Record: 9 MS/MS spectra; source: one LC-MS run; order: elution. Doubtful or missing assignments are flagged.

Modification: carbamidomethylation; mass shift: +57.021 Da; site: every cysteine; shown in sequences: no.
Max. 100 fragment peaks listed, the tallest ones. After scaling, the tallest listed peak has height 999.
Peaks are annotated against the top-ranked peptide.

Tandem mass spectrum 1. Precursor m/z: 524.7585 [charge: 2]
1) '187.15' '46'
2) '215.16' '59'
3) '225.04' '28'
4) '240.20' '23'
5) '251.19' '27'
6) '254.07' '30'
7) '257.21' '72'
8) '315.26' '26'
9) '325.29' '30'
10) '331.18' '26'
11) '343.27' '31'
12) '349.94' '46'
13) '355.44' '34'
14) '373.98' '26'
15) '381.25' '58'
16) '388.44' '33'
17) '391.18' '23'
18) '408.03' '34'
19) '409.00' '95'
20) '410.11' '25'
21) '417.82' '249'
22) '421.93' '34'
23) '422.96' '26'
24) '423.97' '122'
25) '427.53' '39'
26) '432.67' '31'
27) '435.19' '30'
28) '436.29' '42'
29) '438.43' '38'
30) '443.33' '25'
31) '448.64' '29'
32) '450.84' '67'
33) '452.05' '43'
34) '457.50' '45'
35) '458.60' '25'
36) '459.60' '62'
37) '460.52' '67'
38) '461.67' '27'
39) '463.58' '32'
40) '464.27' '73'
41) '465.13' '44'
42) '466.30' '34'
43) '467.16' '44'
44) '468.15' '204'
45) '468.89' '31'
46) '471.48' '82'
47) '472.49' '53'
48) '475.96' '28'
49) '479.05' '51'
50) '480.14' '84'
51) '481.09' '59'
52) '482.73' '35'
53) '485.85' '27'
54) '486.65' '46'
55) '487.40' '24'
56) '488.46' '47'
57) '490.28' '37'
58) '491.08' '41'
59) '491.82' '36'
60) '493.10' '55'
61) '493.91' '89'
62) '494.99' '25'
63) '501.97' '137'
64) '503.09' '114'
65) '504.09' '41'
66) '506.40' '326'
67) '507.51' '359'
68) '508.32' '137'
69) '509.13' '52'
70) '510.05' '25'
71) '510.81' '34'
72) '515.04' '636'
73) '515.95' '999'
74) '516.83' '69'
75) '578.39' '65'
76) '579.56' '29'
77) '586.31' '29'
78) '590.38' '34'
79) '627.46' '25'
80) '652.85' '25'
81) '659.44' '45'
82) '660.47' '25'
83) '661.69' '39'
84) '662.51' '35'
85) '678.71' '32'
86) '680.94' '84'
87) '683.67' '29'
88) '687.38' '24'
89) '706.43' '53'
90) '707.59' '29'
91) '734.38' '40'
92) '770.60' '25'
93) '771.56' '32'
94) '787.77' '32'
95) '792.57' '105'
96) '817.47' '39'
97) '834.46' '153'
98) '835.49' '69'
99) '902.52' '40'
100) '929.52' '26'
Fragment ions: y4 = 464.27; y5 = 578.39; y6 = 706.43; y7 = 834.46; y7^2 = 417.82; y8^2 = 468.15; b2 = 215.16; b3 = 343.27; b4 = 471.48; b8 = 902.52; y7-H2O^2 = 409.00; b3-H2O = 325.29; precursor-H2O^2 = 515.95; y5 isotope = 579.56; y6 isotope = 707.59; y7 isotope = 835.49
Leading candidate: LTQQNMADK
Reliability: 0.99
Mods: none | Precursor error: +0.5 ppm | Intensity explained: 32% | Species: Bacillus subtilis

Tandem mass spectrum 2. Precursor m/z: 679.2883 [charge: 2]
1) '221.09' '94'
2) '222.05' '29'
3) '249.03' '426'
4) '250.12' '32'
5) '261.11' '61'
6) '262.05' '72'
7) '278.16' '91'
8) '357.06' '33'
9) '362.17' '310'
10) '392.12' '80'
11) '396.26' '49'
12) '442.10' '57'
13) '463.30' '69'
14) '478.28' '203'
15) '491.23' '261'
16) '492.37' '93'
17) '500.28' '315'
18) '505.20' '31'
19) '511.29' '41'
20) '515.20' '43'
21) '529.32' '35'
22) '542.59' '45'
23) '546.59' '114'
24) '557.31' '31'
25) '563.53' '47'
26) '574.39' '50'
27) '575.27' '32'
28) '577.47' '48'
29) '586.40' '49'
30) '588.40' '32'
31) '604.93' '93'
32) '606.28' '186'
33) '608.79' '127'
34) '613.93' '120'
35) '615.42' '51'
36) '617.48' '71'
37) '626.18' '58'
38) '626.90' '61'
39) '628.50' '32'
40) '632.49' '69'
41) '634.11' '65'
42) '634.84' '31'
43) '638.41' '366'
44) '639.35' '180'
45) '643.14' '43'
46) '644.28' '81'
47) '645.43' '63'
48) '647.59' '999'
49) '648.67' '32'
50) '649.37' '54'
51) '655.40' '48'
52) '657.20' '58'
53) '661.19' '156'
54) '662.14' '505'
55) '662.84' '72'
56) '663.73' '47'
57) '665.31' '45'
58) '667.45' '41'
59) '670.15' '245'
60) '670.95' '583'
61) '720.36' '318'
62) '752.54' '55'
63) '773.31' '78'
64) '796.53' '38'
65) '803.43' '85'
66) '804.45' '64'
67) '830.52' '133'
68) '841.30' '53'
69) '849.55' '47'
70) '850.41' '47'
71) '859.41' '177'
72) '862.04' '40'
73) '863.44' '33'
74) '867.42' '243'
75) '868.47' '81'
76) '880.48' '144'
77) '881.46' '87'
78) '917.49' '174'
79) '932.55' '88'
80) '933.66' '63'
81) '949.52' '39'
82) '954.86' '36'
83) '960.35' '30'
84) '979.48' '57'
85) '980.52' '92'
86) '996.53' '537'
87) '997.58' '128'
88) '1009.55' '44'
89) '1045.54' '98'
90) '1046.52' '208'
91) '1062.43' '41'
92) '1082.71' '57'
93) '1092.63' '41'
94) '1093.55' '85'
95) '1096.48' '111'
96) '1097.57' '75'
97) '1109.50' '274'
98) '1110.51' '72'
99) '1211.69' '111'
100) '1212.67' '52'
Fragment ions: y4 = 478.28; y5 = 606.28; y6 = 720.36; y7 = 867.42; y8 = 996.53; y9 = 1109.50; b2 = 249.03; b3 = 362.17; b4 = 491.23; b5 = 638.41; b7 = 880.48; b9 = 1096.48; y5-H2O = 588.40; y8-NH3 = 979.48; b7-NH3 = 863.44; b8-H2O = 949.52; a2 = 221.09; a4 = 463.30; precursor-H2O^2 = 670.15; b4 isotope = 492.37; b5 isotope = 639.35; y7 isotope = 868.47; b7 isotope = 881.46; y8 isotope = 997.58; b9 isotope = 1097.57; y9 isotope = 1110.51
Leading candidate: (pyro)-QHIEM(ox)NQSEDK
Reliability: 0.99
Mods: cyclisation to pyroglutamate on the N-terminus and oxidation on M5 | Precursor error: +0.3 ppm | Intensity explained: 40% | Species: Bacillus subtilis

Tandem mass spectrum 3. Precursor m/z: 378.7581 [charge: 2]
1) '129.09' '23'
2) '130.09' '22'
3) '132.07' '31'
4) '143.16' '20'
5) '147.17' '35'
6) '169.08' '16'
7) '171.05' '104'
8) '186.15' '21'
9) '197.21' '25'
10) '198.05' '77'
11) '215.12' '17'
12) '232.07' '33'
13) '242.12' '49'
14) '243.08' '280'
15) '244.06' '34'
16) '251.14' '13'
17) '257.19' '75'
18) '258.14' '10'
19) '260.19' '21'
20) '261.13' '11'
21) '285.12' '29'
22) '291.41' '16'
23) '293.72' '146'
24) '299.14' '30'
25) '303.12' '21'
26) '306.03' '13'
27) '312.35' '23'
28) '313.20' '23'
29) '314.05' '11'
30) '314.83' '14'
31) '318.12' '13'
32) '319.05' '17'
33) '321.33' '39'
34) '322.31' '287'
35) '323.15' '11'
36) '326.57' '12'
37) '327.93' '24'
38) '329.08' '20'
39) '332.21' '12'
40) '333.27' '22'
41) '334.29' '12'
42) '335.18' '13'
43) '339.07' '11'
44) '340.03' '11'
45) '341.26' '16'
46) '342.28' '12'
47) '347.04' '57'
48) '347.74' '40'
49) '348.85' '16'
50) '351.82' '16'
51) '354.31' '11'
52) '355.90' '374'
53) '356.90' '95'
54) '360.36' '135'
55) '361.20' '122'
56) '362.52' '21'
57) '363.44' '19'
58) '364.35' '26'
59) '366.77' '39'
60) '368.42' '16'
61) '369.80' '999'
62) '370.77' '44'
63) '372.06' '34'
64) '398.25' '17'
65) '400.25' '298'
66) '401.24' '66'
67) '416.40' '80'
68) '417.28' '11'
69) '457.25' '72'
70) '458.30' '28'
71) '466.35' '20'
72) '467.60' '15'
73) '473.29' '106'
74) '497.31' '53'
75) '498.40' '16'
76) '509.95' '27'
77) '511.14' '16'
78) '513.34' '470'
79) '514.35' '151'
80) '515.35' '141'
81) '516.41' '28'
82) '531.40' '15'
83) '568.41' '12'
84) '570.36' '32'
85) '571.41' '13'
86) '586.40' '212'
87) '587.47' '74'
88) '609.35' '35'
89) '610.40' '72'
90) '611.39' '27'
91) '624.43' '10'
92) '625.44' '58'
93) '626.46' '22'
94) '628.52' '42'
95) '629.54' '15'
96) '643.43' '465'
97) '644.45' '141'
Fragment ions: y1 = 147.17; y2 = 260.19; y3 = 416.40; y4 = 515.35; y5 = 586.40; y5^2 = 293.72; y6 = 643.43; y6^2 = 322.31; b2 = 171.05; b3 = 242.12; b5 = 497.31; b6 = 610.40; y1-H2O = 129.09; y2-NH3 = 243.08; precursor-H2O^2 = 369.80; y3 isotope = 417.28; b5 isotope = 498.40; y4 isotope = 516.41; y5 isotope = 587.47; b6 isotope = 611.39; y6 isotope = 644.45
Leading candidate: IGAVRLK
Reliability: 0.99
Mods: none | Precursor error: -0.1 ppm | Intensity explained: 49% | Species: Bacillus subtilis

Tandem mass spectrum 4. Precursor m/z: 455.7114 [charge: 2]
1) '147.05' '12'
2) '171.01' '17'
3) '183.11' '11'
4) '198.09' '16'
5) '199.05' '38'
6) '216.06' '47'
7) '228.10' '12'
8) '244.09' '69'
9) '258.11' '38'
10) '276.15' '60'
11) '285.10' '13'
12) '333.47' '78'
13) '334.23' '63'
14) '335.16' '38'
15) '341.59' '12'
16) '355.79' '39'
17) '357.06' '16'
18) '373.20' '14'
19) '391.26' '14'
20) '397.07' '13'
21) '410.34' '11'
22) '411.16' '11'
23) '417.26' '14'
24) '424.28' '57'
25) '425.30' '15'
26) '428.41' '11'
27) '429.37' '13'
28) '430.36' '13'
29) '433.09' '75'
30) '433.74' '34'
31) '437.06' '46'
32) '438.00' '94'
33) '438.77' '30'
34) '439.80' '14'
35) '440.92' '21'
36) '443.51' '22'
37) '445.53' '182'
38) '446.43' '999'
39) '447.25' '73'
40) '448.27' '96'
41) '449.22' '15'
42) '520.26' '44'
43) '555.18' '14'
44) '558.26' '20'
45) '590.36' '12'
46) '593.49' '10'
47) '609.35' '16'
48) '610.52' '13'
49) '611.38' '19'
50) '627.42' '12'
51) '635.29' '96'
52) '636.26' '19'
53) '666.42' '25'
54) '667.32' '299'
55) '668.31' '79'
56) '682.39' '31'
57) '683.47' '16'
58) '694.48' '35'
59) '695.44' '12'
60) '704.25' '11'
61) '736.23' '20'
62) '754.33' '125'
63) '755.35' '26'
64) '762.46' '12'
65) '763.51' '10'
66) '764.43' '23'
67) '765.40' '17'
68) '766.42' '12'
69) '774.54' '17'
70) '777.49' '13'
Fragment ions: y2 = 276.15; y5 = 667.32; b2 = 244.09; b5 = 635.29; y2-H2O = 258.11; a2 = 216.06; precursor-H2O^2 = 446.43; b5 isotope = 636.26; y5 isotope = 668.31
Leading candidate: ENLDYEK
Reliability: 0.60
Alternatives: none of these - 0.40

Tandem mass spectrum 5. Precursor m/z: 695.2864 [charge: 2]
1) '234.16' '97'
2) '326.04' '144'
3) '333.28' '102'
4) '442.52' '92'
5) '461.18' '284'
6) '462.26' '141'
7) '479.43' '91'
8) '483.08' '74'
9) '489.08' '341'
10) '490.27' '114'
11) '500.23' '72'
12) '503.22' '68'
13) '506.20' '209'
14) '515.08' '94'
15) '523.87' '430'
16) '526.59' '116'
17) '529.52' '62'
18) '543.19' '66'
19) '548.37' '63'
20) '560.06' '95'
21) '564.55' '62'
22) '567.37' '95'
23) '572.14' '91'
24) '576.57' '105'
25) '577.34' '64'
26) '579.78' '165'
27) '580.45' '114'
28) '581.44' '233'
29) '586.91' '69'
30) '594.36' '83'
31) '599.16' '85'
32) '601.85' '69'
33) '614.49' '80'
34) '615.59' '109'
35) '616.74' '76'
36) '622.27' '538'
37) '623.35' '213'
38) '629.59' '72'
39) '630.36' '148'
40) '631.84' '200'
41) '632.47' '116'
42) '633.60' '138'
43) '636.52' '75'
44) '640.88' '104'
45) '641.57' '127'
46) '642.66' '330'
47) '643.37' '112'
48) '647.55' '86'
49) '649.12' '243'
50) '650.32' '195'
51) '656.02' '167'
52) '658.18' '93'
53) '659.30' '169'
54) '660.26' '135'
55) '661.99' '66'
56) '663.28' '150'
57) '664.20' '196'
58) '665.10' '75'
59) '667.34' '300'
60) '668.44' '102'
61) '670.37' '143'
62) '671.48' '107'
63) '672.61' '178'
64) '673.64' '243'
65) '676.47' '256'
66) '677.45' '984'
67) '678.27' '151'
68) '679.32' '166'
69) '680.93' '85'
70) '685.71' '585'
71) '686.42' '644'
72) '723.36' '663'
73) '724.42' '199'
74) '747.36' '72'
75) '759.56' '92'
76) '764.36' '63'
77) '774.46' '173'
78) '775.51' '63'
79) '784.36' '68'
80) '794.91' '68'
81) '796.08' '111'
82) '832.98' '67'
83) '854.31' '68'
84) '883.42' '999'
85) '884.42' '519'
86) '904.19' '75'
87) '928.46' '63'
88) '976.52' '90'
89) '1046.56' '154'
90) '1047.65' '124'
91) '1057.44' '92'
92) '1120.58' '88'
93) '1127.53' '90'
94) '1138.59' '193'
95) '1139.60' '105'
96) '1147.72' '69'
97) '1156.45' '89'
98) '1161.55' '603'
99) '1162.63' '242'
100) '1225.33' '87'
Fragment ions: y2 = 234.16; y3 = 333.28; y4 = 462.26; y5 = 622.27; y6 = 723.36; y7 = 883.42; y8 = 1046.56; y8^2 = 523.87; y9 = 1161.55; y9^2 = 581.44; b5 = 667.34; b7 = 928.46; b8 = 1057.44; b9 = 1156.45; precursor-H2O^2 = 686.42; y5 isotope = 623.35; b5 isotope = 668.44; y6 isotope = 724.42; y7 isotope = 884.42; y8 isotope = 1047.65; y9 isotope = 1162.63
Leading candidate: EVDYCTCEVSK
Reliability: 0.99
Mods: only the fixed ones | Precursor error: -0.4 ppm | Intensity explained: 38% | Species: Bacillus subtilis

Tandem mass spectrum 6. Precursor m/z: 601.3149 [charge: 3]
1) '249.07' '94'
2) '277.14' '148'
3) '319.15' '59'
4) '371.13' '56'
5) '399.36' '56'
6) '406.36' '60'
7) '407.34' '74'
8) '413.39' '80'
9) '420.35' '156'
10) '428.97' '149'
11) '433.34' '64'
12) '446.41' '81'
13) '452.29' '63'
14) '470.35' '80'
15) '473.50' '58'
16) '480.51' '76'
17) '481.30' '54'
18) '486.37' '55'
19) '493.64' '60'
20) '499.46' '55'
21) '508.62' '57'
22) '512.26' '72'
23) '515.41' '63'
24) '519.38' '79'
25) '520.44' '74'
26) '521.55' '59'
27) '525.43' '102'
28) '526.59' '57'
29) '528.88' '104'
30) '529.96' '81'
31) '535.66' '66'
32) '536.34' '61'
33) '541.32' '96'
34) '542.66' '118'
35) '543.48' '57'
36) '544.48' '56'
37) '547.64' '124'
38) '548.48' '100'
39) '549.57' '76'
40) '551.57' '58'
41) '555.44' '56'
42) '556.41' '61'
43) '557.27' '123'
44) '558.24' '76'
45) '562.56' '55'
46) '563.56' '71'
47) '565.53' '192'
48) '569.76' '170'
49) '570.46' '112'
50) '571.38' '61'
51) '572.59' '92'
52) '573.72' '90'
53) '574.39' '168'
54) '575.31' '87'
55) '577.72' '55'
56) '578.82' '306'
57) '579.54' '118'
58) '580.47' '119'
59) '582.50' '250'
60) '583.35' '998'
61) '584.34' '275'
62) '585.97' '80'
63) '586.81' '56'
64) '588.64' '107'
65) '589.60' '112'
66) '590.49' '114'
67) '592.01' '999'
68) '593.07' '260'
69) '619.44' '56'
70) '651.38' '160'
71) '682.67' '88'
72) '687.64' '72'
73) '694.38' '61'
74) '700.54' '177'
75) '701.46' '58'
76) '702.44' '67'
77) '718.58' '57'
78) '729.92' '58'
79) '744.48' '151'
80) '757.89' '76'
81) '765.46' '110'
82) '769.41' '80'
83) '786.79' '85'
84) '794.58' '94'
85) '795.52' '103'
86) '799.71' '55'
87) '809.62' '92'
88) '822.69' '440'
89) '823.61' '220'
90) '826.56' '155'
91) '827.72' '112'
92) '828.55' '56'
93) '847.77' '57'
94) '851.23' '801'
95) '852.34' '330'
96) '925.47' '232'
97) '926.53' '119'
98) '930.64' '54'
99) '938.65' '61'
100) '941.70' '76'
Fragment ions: y4 = 446.41; y5 = 574.39; y7 = 744.48; y16^2 = 702.44; y18^2 = 809.62; b4 = 399.36; b5 = 470.35; y5-NH3 = 557.27; b5-H2O = 452.29
Leading candidate: ALTIAGSDSGGGAGIQADIK
Reliability: 0.90
Mods: none | Precursor error: +0.6 ppm | Intensity explained: 7% | Species: Bacillus subtilis

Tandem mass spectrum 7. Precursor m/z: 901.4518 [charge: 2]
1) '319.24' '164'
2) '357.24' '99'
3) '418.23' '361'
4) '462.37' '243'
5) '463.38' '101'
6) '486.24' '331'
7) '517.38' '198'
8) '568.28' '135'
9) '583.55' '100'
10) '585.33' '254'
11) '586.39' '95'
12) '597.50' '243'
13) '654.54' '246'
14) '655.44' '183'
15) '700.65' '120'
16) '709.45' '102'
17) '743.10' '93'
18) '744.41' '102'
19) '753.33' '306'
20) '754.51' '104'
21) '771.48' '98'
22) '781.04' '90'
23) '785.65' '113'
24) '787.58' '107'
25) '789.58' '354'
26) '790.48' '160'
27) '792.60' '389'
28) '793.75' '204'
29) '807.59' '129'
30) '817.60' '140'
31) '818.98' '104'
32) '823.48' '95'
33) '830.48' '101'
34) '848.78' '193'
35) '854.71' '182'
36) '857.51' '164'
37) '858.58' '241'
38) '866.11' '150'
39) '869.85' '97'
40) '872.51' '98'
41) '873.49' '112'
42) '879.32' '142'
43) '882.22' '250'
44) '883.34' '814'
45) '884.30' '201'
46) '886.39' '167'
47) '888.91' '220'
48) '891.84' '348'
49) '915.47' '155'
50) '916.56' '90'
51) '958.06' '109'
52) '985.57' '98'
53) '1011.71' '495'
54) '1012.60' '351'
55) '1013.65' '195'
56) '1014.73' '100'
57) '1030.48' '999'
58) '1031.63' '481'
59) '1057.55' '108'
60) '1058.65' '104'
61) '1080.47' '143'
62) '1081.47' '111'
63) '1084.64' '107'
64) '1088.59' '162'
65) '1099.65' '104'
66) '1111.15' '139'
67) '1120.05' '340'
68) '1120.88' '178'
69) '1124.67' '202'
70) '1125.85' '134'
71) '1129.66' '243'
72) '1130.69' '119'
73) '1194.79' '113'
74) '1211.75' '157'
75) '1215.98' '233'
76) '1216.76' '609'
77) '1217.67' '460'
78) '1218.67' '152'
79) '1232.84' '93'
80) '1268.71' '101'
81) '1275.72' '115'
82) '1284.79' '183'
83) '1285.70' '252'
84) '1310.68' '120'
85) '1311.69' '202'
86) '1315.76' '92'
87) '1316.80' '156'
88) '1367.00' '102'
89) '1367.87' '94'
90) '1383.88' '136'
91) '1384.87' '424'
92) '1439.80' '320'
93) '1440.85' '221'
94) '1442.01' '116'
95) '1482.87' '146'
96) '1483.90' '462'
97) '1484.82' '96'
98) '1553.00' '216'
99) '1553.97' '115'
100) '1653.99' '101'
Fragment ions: none made
Leading candidate: no reliable match

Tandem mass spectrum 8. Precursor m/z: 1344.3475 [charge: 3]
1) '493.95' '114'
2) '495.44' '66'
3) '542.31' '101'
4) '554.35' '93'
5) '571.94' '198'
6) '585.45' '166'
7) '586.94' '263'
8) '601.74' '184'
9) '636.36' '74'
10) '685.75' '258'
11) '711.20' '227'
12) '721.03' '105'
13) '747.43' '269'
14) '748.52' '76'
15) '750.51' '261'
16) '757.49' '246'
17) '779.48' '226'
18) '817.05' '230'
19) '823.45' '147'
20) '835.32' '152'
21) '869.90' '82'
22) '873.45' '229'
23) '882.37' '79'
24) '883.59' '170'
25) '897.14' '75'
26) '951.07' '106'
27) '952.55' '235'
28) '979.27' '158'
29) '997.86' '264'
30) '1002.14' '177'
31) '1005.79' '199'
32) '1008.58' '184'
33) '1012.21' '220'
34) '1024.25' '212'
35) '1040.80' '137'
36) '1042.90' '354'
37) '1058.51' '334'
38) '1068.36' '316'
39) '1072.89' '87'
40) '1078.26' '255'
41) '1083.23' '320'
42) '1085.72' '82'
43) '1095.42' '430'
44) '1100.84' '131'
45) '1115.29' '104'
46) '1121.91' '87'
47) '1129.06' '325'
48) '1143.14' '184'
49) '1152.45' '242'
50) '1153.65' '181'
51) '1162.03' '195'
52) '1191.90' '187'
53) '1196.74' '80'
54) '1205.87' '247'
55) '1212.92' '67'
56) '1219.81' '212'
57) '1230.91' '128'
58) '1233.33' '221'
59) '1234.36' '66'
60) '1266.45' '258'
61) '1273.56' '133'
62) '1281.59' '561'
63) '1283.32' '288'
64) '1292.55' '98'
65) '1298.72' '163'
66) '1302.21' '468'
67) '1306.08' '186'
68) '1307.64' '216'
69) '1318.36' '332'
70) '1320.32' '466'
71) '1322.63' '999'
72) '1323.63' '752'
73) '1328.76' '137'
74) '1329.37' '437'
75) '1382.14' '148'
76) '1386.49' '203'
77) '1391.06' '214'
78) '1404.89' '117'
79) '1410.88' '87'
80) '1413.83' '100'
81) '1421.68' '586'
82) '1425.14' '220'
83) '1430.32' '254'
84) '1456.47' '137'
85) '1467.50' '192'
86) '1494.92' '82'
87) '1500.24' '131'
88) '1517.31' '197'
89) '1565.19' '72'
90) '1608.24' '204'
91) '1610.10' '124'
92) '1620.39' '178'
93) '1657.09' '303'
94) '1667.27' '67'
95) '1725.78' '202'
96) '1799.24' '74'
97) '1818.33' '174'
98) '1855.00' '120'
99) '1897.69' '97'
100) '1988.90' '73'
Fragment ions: none made
Leading candidate: no reliable match

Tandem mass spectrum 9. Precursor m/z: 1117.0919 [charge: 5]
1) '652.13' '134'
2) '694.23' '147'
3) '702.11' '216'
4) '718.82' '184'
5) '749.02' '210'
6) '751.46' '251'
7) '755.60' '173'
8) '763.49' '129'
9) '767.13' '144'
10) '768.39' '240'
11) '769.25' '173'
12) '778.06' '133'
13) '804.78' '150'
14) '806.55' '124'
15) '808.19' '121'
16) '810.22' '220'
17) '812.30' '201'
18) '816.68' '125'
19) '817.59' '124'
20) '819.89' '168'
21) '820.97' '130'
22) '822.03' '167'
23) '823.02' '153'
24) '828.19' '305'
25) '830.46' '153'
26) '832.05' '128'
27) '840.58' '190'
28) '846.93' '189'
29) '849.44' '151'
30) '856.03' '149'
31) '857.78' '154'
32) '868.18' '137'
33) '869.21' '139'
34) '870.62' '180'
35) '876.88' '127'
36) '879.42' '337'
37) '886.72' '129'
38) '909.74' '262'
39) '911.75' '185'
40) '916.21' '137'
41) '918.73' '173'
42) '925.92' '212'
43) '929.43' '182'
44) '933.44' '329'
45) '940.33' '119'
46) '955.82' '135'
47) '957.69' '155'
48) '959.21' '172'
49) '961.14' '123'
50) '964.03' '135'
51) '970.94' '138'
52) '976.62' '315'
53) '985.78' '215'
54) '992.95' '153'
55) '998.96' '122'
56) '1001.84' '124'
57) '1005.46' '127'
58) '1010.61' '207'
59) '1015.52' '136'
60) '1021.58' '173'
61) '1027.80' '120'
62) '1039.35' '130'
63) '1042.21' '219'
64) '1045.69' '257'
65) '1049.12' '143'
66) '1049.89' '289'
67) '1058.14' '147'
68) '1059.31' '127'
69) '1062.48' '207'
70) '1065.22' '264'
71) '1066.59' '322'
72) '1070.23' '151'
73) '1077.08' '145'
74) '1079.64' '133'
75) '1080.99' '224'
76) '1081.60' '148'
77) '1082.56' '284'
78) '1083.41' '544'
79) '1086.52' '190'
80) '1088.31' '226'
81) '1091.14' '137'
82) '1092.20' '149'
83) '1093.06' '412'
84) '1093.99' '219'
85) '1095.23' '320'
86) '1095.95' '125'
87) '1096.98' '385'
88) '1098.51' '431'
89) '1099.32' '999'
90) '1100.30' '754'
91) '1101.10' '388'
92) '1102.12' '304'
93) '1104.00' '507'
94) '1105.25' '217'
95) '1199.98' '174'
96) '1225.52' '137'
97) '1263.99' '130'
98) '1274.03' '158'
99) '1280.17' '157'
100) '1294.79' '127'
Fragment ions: none made
Leading candidate: no confident match

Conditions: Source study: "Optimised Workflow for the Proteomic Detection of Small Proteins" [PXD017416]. The origin of the sample is Bacillus subtilis subsp. subtilis str. 168. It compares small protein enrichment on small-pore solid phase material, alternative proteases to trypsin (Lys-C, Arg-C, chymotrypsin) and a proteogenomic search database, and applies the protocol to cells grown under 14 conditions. Sample details: strain: 168 trp+; material: cells (intracellular proteins); extract: Lys-C digest; method: LTQ Orbitrap Elite, CID. The digestion used trypsin. Precursor fragmentation: CID. Fragment tolerance: 0.5 m/z.